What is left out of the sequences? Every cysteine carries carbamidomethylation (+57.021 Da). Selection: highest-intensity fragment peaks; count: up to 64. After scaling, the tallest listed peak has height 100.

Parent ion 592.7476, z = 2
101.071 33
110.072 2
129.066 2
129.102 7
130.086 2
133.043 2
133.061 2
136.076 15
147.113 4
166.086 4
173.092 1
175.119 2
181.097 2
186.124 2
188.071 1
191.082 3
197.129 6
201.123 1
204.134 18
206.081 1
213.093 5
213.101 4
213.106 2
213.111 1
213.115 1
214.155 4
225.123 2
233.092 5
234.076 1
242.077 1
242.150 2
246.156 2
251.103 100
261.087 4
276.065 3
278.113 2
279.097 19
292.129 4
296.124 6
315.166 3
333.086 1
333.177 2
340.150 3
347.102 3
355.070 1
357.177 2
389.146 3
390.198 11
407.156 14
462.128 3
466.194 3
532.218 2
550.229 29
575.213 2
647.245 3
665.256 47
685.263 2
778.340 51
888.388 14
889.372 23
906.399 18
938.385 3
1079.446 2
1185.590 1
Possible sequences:
- DYQIDCGEGK, probability 99%
Elemental formula: C48H73N13O20S
Monoisotopic mass: 1183.4816 Da
Precursor error: -0.8 ppm
Explained intensity: 85%
Backbone bonds with an ion: 8 of 9
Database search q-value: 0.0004
Neutral mass: 1183.481 Da
Ion assignments:
101.071 33 Q immonium
110.072 2 ?
129.066 2 ?
129.102 7 y1-H2O
130.086 2 y1-NH3
133.043 2 C(cam) immonium
133.061 2 ?
136.076 15 Y immonium
147.113 4 y1
166.086 4 ?
173.092 1 ?
175.119 2 ?
181.097 2 ?
186.124 2 y2-H2O
188.071 1 ?
191.082 3 ?
197.129 6 ?
201.123 1 ?
204.134 18 y2
206.081 1 ?
213.093 5 ?
213.101 4 ?
213.106 2 ?
213.111 1 ?
213.115 1 ?
214.155 4 int(QI-CO)
225.123 2 ?
233.092 5 ?
234.076 1 ?
242.077 1 ?
242.150 2 int(QI)
246.156 2 ?
251.103 100 a2
261.087 4 b2-H2O
276.065 3 int(DC)
278.113 2 ?
279.097 19 b2
292.129 4 int(YQ)
296.124 6 ?
315.166 3 y3-H2O
333.086 1 int(DCG)
333.177 2 y3
340.150 3 ?
347.102 3 int(CGE)
355.070 1 ?
357.177 2 int(QID)
389.146 3 b3-H2O
390.198 11 y4
407.156 14 b3
462.128 3 int(DCGE)
466.194 3 ?
532.218 2 y5-H2O
550.229 29 y5
575.213 2 ?
647.245 3 y6-H2O
665.256 47 y6
685.263 2 ?
778.340 51 y7
888.388 14 y8-H2O
889.372 23 y8-NH3
906.399 18 y8
938.385 3 ?
1079.446 2 ?
1185.590 1 ?

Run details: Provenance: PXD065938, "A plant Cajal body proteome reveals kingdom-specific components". Organism: Nicotiana benthamiana. Experimental condition: material: leaf; extract: streptavidin-enriched biotinylated proteins; treatment: biotin labelling; method: Q Exactive HF, top7; pooled peak list. Protein cleavage by trypsin. The software merged each recognised isotope cluster into one peak at charge 1.